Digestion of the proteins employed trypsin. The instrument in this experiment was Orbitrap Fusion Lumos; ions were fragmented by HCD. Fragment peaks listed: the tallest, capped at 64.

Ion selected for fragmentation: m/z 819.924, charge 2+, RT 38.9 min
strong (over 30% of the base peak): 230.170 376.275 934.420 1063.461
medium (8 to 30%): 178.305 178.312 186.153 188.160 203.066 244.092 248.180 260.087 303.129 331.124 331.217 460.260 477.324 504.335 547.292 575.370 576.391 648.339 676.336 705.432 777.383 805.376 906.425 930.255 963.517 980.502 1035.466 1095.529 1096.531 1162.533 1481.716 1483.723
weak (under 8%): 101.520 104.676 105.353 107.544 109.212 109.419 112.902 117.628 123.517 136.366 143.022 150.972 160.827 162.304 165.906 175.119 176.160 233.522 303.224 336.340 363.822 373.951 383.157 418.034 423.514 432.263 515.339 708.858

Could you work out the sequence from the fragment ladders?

Since the precursor at m/z 819.924 has charge 2+, its neutral mass is 1637.833 Da.

y series | from C-terminus | start H2O + H+ (19.018):
y1 376.275: +357.257 = K(+229.16)
y2 477.324: +101.049 = T
y3 576.391: +99.067 = V
y4 705.432: +129.041 = E
y6 963.517: +258.085 = possibly E + E
Delta mass, final y ion to intact peptide (MH+): 675.32 = residues left unassigned

b ions, from the N-terminus, starting at a proton (1.007):
b1 331.217: +330.210 = T with the terminal +229.16
b2 460.260: +129.043 = E
b3 547.292: +87.032 = S
b4 676.336: +129.044 = E
b5 805.376: +129.040 = E
b6 934.420: +129.044 = E
b7 1063.461: +129.041 = E
b8 1162.533: +99.072 = V
Subtract the last b ion from the whole peptide (MH+, less water): 458.30 = a gap that may be K(+229.16) + T (this step gives no order)

Peptide: [TMT6plex]-TESEEEEVTK[TMT6plex] | calculated mass: 1637.840 Da.

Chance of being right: 0.99
Matched peaks:
y1+ 376.28
y2+ 477.32
y3+ 576.39
y4+ 705.43
y6+ 963.52
b1+ 331.22
b2+ 460.26
b3+ 547.29
b4+ 676.34
b5+ 805.38
b6+ 934.42
b7+ 1063.46
b8+ 1162.53
a1+ 303.22
a2+ 432.26
a4+ 648.34
a5+ 777.38
a6+ 906.43
a7+ 1035.47
intact tag 230.17